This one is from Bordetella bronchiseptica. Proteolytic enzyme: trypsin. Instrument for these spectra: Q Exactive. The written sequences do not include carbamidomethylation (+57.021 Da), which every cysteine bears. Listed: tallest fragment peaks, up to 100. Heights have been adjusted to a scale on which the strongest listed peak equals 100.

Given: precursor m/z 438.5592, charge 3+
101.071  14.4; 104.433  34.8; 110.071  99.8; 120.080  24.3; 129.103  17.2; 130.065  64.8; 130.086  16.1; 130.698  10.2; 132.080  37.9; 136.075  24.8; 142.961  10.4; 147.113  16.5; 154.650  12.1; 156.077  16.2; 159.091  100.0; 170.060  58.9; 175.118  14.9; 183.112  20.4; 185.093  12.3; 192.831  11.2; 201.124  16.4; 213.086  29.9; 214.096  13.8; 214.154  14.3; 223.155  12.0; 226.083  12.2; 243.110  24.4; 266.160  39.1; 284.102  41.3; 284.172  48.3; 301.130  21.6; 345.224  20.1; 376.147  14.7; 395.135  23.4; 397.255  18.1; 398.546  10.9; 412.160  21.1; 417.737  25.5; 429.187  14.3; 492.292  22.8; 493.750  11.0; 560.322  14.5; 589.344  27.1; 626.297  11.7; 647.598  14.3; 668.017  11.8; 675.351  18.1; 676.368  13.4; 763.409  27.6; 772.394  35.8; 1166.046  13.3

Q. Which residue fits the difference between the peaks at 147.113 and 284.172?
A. For a gap of 137.059, the match is histidine (H), with residue mass 137.059.

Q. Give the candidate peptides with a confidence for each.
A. WNQIPDYLHK, confident, 99%

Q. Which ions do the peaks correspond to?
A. {"W immonium": 159.091, "H immonium": 110.071, "y2": 284.172, "b2-17": 284.102, "y2-18": 266.160, "y6": 772.394, "Y immonium": 136.075, "b2": 301.130, "b3-17": 412.160, "y3": 397.255, "y5": 675.351, "y1-18": 129.103, "y1": 147.113, "y1-17": 130.086, "y4": 560.322, "Q immonium": 101.071, "b3": 429.187, "int PDYLH": 626.297}

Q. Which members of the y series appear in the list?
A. y1, y2, y3, y4, y5 and y6.